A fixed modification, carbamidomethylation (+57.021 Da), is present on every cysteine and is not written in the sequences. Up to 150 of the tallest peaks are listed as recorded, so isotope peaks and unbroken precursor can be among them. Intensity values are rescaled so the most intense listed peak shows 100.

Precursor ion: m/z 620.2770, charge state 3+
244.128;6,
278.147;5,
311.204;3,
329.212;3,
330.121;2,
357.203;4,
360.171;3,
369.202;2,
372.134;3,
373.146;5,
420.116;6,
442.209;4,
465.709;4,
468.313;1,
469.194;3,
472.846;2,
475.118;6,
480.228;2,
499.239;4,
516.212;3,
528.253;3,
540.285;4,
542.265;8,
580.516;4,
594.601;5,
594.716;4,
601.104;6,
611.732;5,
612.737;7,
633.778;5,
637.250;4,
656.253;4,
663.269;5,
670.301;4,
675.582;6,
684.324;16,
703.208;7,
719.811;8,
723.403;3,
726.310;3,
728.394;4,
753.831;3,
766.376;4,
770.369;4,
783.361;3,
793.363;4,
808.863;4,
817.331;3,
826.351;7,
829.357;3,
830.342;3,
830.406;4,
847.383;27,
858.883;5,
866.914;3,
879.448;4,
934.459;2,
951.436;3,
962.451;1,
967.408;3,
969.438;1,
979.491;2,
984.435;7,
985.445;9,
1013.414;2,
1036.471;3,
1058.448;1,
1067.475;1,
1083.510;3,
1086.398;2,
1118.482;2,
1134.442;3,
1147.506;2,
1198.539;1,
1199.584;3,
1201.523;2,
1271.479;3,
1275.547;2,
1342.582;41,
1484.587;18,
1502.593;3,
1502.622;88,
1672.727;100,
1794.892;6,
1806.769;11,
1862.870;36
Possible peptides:
  SVGICGSDVHYWEHGR (near certain)
Precursor error: -6.7 ppm
Share of listed intensity explained: 54%
Backbone bonds with an ion: 10 of 15
Protein match: Sorbitol dehydrogenase (Sord, Q64442)
Protein positions: 41-56
Protein's organism: Mus musculus
Precursor neutral mass: 1857.809 Da
Assignments: y14 at 1672.73 | y12 at 1502.62 | y11 at 1342.58 | y6 at 847.38 | y12-18 at 1484.59 | y5 at 684.32 | y8^2 at 542.27 | y7 at 984.44 | int(CGSD) at 420.12 | b3 at 244.13 | b5-18 at 499.24 | y7-17 at 967.41 | y6-17 at 830.34 | y8 at 1083.51 | y6-18 at 829.36 | y4-18 at 480.23 | y3 at 369.20 | y9 at 1198.54

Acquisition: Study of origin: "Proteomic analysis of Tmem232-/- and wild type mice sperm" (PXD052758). The sample is from Mus musculus. The sample: material: sperm from caudal epididymis; time: 8 weeks old; multiplexed genotypes: Tmem232 knockout and wild type. Proteolysis: trypsin. What were the spectra measured on? timsTOF Pro. These are deconvoluted peaks, so an ion of higher charge, the precursor included, can appear at its 1+ m/z.